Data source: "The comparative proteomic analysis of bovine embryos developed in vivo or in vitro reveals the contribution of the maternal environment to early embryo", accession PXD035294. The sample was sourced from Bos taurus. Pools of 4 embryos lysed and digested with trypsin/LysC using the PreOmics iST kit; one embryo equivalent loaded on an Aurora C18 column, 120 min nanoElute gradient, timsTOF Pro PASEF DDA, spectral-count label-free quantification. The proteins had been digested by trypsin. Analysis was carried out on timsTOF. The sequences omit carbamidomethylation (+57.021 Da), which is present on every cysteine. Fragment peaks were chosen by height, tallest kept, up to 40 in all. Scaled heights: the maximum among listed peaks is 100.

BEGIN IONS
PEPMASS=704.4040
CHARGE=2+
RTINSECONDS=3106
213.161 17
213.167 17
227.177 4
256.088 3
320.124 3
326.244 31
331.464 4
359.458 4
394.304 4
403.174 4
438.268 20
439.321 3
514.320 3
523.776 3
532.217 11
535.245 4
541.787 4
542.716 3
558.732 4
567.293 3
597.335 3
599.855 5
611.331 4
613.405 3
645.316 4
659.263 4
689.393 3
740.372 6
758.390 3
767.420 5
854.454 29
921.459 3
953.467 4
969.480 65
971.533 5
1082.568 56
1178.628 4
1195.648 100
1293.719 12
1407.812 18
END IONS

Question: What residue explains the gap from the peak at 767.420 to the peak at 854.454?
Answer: It works out to 87.034, which fits serine (S) (residue mass 87.032).

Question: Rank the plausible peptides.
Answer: IVLLDSSLEYKK
Match confidence: confident, 99%

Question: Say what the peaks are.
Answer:
- b2, 213.16
- b3, 326.24
- y3, 438.27
- b4, 439.32
- y9(2+), 541.79
- y6, 767.42
- y7, 854.45
- y8, 969.48
- y9, 1082.57
- y10-17, 1178.63
- y10, 1195.65

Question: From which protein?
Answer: T-complex protein 1 subunit gamma (CCT3, Q3T0K2), residues 238 to 249.

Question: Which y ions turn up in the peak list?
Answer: y3, y6, y7, y8, y9 and y10.